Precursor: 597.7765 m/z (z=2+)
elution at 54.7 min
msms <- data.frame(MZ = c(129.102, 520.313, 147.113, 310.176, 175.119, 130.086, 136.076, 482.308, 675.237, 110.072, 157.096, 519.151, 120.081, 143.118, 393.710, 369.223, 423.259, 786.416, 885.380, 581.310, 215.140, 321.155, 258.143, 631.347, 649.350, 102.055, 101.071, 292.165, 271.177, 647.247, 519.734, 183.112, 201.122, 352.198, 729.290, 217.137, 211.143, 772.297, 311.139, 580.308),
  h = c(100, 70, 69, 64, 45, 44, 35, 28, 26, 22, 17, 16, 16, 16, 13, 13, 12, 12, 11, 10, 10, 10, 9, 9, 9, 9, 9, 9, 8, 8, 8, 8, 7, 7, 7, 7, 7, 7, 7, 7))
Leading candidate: GVTC(+47.98)HEPLYK (confidence 0.90)
Calculated monoisotopic mass: 1193.5387 Da; Share of listed intensity explained: 75%; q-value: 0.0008; Taxon: Mus musculus; Residues the ladder does not order: G1-V2
Ions assigned:
102.055  E immonium
110.072  H immonium
129.102  a2
130.086  y1-NH3
136.076  Y immonium
147.113  y1
157.096  b2
183.112  int. VT-H2O
201.122  int. VT
211.143  int. PL
258.143  b3
292.165  y2-H2O
310.176  y2
393.710  y6++
423.259  y3
519.151  int. TC(+47.98)HE
519.734  y8++
520.313  y4
631.347  y5-H2O
647.247  a6
649.350  y5
675.237  b6
772.297  b7
786.416  y6
885.380  b8

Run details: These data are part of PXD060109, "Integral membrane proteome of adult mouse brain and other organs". Material from Mus musculus was analysed. Sample details: genotype: wild type; material: forebrain; extract: integral membrane fraction (carbonate-extracted); time: adult. Protease used: trypsin.